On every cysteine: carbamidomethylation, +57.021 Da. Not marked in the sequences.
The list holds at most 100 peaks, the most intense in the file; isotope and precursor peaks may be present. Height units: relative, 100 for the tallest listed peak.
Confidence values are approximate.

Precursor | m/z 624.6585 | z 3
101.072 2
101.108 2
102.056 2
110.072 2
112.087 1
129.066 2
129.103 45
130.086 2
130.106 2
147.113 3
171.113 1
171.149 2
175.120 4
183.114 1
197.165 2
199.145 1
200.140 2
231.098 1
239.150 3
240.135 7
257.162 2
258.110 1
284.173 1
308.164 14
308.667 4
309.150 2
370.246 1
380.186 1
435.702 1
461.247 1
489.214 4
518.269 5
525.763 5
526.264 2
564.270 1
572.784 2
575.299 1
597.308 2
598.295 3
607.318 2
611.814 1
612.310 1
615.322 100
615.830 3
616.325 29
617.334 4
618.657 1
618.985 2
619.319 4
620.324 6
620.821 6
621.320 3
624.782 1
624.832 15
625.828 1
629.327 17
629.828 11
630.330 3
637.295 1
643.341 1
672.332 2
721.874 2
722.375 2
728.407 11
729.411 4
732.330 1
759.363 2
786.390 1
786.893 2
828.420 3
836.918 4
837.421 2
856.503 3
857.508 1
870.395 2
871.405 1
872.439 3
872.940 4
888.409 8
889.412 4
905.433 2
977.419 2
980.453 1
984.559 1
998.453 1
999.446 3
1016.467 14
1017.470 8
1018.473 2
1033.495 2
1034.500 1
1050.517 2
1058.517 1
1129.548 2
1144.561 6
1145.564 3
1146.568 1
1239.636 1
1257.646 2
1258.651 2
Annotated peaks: {"175.120": "y1 +R", "461.247": "y4 +ATN", "518.269": "y5 +G", "615.322": "y6 +P", "728.407": "y7 +I", "856.503": "y8 +K", "984.559": "y9 +Q", "721.874": "y14++", "786.390": "y15++ +E", "836.918": "y16++ +T", "872.439": "y17++ +A", "200.140": "b2 +KA", "672.332": "b7", "759.363": "b8 +S", "380.186": "b8++", "888.409": "b9 +E", "1016.467": "b10 +Q", "1144.561": "b11 +K", "572.784": "b11++", "1257.646": "b12 +I", "629.327": "b12++", "183.114": "b2-NH3", "870.395": "b9-H2O", "435.702": "b9-H2O++", "998.453": "b10-H2O", "999.446": "b10-NH3", "564.270": "b11-NH3++", "1239.636": "b12-H2O", "620.324": "b12-H2O++", "101.108": "a1", "618.657": "p-H2O+++", "618.985": "p-NH3+++", "129.066": "internal GA", "231.098": "internal TE", "257.162": "internal QK", "258.110": "internal EQ", "370.246": "internal QKI", "101.072": "immonium Q", "102.056": "immonium E", "112.087": "immonium R-NH3", "616.325": "y6 iso1", "617.334": "y6 iso2", "619.319": "p-NH3+++ iso1", "620.821": "b12-H2O++ iso1", "621.320": "b12-H2O++ iso2", "629.828": "b12++ iso1", "630.330": "b12++ iso2", "722.375": "y14++ iso1", "729.411": "y7 iso1", "786.893": "y15++ iso1", "837.421": "y16++ iso1", "857.508": "y8 iso1", "871.405": "b9-H2O iso1", "872.940": "y17++ iso1", "889.412": "b9 iso1", "1017.470": "b10 iso1", "1018.473": "b10 iso2", "1145.564": "b11 iso1", "1146.568": "b11 iso2", "1258.651": "b12 iso1"}
Best candidate: KATEGQGSEQKIPGATNR (confident, 98%)
Monoisotopic mass: 1870.9497 Da
Precursor mass error: +2.1 ppm
Intensity explained: 68%
Bond coverage: 13 of 17
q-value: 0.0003
From protein: Antithrombin-III (SERPINC1, P41361)
Protein's organism: Bos taurus

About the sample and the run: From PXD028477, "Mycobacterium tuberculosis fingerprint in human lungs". The study covers Homo sapiens and Mycobacterium tuberculosis H37Rv. Sample conditions: material: exhaled breath condensate; extract: total protein, trypsin digest. The proteins underwent trypsin digestion. Spectra were acquired on Q Exactive HF-X.